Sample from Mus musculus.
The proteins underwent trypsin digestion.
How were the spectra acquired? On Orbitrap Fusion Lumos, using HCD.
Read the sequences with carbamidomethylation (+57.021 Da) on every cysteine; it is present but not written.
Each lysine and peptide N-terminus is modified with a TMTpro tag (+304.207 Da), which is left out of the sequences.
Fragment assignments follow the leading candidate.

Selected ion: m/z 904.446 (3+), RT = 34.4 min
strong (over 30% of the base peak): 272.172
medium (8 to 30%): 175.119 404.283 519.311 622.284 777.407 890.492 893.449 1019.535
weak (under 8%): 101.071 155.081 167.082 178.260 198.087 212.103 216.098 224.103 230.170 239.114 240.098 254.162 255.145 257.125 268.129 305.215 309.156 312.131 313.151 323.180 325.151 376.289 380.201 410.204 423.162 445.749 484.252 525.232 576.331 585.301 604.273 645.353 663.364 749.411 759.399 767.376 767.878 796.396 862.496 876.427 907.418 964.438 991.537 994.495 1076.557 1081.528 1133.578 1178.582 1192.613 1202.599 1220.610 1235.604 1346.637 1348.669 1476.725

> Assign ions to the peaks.
* 175.12 = y1 +R
* 272.17 = y2 +P
* 484.25 = y4 +PD
* 585.30 = y5 +T
* 796.40 = y7 +PN
* 893.45 = y8 +P
* 994.50 = y9 +T
* 1081.53 = y10 +S
* 1178.58 = y11 +P
* 1235.60 = y12 +G
* 404.28 = b1 +V
* 519.31 = b2 +D
* 576.33 = b3 +G
* 663.36 = b4 +S
* 777.41 = b5 +N
* 890.49 = b6 +L
* 1019.54 = b7 +E
* 1076.56 = b8 +G
* 1133.58 = b9 +G
* 1220.61 = b10 +S
* 1348.67 = b11 +Q
* 1476.73 = b12 +Q
* 254.16 = y2-H2O
* 255.15 = y2-NH3
* 876.43 = y8-NH3
* 1346.64 = y13-NH3
* 645.35 = b4-H2O
* 759.40 = b5-H2O
* 1202.60 = b10-H2O
* 376.29 = a1
* 749.41 = a5
* 862.50 = a6
* 991.54 = a7
* 1192.61 = a10
* 155.08 = internal GP
* 198.09 = internal SQ-H2O
* 212.10 = internal PN
* 216.10 = internal SQ
* 257.13 = internal QQ
* 309.16 = internal PPN
* 313.15 = internal PNT
* 410.20 = internal TPPN
* 525.23 = internal PNTPD
* 622.28 = internal PPNTPD
* 101.07 = imm(Q)
* 305.22 = intact tag

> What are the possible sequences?
VDGSNLEGGSQQGPSTPPNTPDPR
Certainty: 99%